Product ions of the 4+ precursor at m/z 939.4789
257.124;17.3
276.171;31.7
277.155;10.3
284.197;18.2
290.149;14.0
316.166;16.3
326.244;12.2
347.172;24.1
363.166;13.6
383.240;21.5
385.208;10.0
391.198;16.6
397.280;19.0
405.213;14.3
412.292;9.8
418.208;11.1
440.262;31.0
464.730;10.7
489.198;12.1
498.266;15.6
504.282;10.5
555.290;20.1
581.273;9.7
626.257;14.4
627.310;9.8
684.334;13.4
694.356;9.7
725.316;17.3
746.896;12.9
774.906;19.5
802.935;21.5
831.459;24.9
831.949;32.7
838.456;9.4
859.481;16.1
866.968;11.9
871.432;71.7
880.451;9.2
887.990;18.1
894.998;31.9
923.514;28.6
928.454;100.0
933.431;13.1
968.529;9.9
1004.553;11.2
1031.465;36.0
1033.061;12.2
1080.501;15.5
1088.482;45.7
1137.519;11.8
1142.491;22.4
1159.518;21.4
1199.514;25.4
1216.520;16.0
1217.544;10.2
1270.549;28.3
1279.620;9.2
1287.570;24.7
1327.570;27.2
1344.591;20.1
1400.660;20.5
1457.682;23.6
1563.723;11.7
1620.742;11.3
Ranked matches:
#1 FKDLGEENFKALVLIAFAQYLQQC[Carbamidomethyl]PFEDH[Carbamidomethyl]VK - 0.30
#2 FKDLGEENFKALVLIAFAQYLQQC[Carbamidomethyl]PFE[Carbamidomethyl]DHVK - 0.05
#3 FKDLGEENFK[Carbamidomethyl]ALVLIAFAQYLQQC[Carbamidomethyl]PFEDHVK - 0.05
#4 FKDLGEENFKALVLIAFAQYLQQC[Carbamidomethyl]PFED[Carbamidomethyl]HVK - 0.05
These differ only in where the modification sits.
Measured neutral mass: 3753.886 Da
Ion assignments for the leading candidate:
257.124;17.3 = internal QQ
276.171;31.7 = b(2)
277.155;10.3 = internal YL
284.197;18.2 = internal ALV
290.149;14.0 = internal AFA
316.166;16.3 = n/a
326.244;12.2 = internal LVL
347.172;24.1 = internal FAQ
363.166;13.6 = internal AQY
383.240;21.5 = n/a
385.208;10.0 = n/a
391.198;16.6 = b(3)
397.280;19.0 = internal ALVL
405.213;14.3 = internal QYL
412.292;9.8 = internal KALV
418.208;11.1 = internal AFAQ
440.262;31.0 = y(3)
464.730;10.7 = y(7)^2
489.198;12.1 = internal PFED
498.266;15.6 = n/a
504.282;10.5 = b(4)
555.290;20.1 = y(4)
581.273;9.7 = n/a
626.257;14.4 = n/a
627.310;9.8 = n/a
684.334;13.4 = y(5)
694.356;9.7 = n/a
725.316;17.3 = n/a
746.896;12.9 = n/a
774.906;19.5 = n/a
802.935;21.5 = b(14)^2
831.459;24.9 = n/a
831.949;32.7 = n/a
838.456;9.4 = n/a
859.481;16.1 = b(15)^2
866.968;11.9 = n/a
871.432;71.7 = n/a
880.451;9.2 = n/a
887.990;18.1 = n/a
894.998;31.9 = b(16)^2
923.514;28.6 = n/a
928.454;100.0 = y(7)
933.431;13.1 = b(8)
968.529;9.9 = b(17)^2
1004.553;11.2 = n/a
1031.465;36.0 = n/a
1033.061;12.2 = n/a
1080.501;15.5 = b(9)
1088.482;45.7 = y(8)
1137.519;11.8 = n/a
1142.491;22.4 = n/a
1159.518;21.4 = n/a
1199.514;25.4 = y(9)-NH3
1216.520;16.0 = n/a
1217.544;10.2 = n/a
1270.549;28.3 = n/a
1279.620;9.2 = b(11)
1287.570;24.7 = n/a
1327.570;27.2 = y(10)-NH3
1344.591;20.1 = y(10)
1400.660;20.5 = n/a
1457.682;23.6 = y(11)
1563.723;11.7 = n/a
1620.742;11.3 = y(12)

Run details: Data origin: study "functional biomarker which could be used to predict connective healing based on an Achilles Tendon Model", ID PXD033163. Species: Homo sapiens. Tendon biopsies from patients with acute Achilles tendon rupture taken during surgical repair were profiled by label-free proteomics to find proteins prognostic of good versus poor 1-year patient-reported and functional outcome. The candidate eEF2 was then studied by gene silencing in fibroblasts. Sample conditions: material: Achilles tendon biopsy; clinical group: acute Achilles tendon rupture; method: C18 nanoLC, Q Exactive HF, data-dependent HCD. Cleavage enzyme: trypsin. Fragmentation used: HCD.